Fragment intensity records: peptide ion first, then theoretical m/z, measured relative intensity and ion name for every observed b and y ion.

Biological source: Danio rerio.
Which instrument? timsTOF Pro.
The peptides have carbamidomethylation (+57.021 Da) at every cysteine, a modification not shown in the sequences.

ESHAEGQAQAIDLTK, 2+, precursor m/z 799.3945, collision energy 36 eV
425.18:61 [b4]
476.27:78 [y4]
589.36:20 [y5]
660.39:22 [y6]
739.30:24 [b7]
788.45:28 [y7]
859.49:48 [y8]
938.40:100 [b9]

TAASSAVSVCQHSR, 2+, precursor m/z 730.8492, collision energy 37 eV
262.15:20 [y2]
331.16:22 [b4]
418.19:22 [b5]
489.23:58 [b6]
687.30:76 [y5]
786.37:100 [y6]
873.40:73 [y7]
972.47:27 [y8]
1043.51:22 [y9]

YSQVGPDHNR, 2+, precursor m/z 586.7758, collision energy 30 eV
251.10:8 [b2]
289.16:12 [y2]
379.16:7 [b3]
426.22:30 [y3]
478.23:9 [b4]
535.25:10 [b5]
541.25:10 [y4]
638.30:55 [y5]
695.32:100 [y6]
794.39:32 [y7]
884.39:7 [b8]
922.45:10 [y8]
1009.48:12 [y9]

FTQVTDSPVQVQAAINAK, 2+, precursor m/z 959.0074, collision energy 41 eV
249.12:35 [b2]
332.19:100 [y3]
377.18:34 [b3]
445.28:14 [y4]
476.25:49 [b4]
516.31:88 [y5]
577.30:80 [b5]
587.35:97 [y6]
692.33:60 [b6]
715.41:72 [y7]
779.36:54 [b7]
814.48:28 [y8]
876.41:32 [b8]
942.54:17 [y9]
1103.54:54 [b10]
1138.66:14 [y11]
1202.61:29 [b11]
1225.69:29 [y12]
1340.72:62 [y13]

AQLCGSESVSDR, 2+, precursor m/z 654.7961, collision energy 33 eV
200.10:21 [b2]
290.15:39 [y2]
313.19:41 [b3]
377.18:33 [y3]
473.22:46 [b4]
476.25:27 [y4]
563.28:14 [y5]
617.27:16 [b6]
692.32:53 [y6]
746.31:36 [b7]
779.35:35 [y7]
836.37:100 [y8]
996.41:56 [y9]
1109.49:64 [y10]

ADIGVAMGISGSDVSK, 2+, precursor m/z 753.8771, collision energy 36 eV
234.14:45 [y2]
300.16:40 [b3]
357.18:31 [b4]
448.24:22 [y4]
456.25:48 [b5]
527.28:29 [b6]
535.27:42 [y5]
592.29:42 [y6]
658.32:30 [b7]
679.33:93 [y7]
715.34:27 [b8]
792.41:47 [y8]
828.43:36 [b9]
849.43:100 [y9]
915.46:64 [b10]
980.47:90 [y10]
1051.51:30 [y11]
1150.58:7 [y12]
1207.60:7 [y13]

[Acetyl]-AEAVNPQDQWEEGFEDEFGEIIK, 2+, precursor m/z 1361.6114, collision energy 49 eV
243.10:48 [b2]
260.20:42 [y2]
314.13:70 [b3]
373.28:49 [y3]
413.20:100 [b4]
502.32:10 [y4]
527.25:57 [b5]
559.34:34 [y5]
624.30:39 [b6]
706.41:30 [y6]
752.36:34 [b7]
835.46:50 [y7]
867.38:12 [b8]
950.48:10 [y8]
995.44:12 [b9]
1181.52:10 [b10]
1283.62:26 [y11]
1310.56:28 [b11]
1412.66:10 [y12]
1541.70:34 [y13]